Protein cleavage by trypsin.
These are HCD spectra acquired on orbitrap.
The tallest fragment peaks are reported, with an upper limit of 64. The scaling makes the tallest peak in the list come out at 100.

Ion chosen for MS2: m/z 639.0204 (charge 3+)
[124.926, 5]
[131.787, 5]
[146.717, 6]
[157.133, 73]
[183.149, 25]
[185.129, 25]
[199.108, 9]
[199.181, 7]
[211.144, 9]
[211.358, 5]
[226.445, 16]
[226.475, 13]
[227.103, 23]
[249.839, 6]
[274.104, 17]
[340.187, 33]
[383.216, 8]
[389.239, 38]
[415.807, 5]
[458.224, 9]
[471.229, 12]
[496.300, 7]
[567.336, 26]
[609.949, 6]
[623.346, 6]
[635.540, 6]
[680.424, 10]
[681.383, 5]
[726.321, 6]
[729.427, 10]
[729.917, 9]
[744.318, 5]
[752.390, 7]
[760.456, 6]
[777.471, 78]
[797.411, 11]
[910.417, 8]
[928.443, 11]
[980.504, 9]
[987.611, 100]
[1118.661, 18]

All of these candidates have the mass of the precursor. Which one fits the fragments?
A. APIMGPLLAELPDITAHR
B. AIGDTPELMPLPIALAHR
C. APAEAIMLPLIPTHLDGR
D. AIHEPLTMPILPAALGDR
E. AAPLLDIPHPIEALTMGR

Pick B, AIGDTPELMPLPIALAHR. Matched b and y ions stand at 1 for A, 13 for B, 1 for C, 1 for D and 0 for E.

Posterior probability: 99%
Marked peaks: {"157.13": "a2+", "183.15": "PL-CO internal", "185.13": "b2+", "199.11": "TP internal", "211.14": "PL internal", "227.10": "PE internal", "274.10": "GDT internal", "340.19": "PEL internal", "383.22": "y3+", "389.24": "y7++", "458.22": "b5+", "471.23": "PELM internal", "496.30": "y4+", "567.34": "y5+", "680.42": "y6+", "729.43": "y13++", "760.46": "y7-NH3+", "777.47": "y7+", "797.41": "b8+", "928.44": "b9+", "987.61": "y9+", "1118.66": "y10+"}